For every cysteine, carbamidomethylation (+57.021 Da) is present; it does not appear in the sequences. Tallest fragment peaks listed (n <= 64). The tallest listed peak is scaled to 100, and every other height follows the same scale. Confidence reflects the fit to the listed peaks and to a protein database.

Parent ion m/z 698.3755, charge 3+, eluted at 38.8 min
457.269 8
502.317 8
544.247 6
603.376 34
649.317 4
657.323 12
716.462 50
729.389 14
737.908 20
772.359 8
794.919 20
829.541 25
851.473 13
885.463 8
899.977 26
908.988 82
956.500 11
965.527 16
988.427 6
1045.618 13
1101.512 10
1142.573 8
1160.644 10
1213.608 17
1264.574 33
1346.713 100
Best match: YIDLNKGEDSEILTLELK 0.99
Modifications: none
Chemical formula: C93H153N21O33
Matched intensity: 82%
Backbone bonds with an ion: 11 of 17
Observed mass: 2092.105 Da
Fragment assignments: 1346.713: y(12), 908.988: y(16)(2+), 716.462: y(6), 603.376: y(5), 1264.574: b(11), 899.977: y(16)-18(2+), 829.541: y(7), 794.919: y(14)(2+), 737.908: y(13)(2+), 965.527: y(17)(2+), 729.389: b(6)-18, 1045.618: y(9), 851.473: y(15)(2+), 1160.644: y(10), 457.269: internal EILT

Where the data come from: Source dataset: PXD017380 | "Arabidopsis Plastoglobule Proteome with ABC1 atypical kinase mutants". Biological source: Arabidopsis thaliana. The sample: strain: Col-0; time: 2.5 weeks growth; medium: soil, 16 hour photoperiod. The protease here was trypsin. Instrument used: Q Exactive.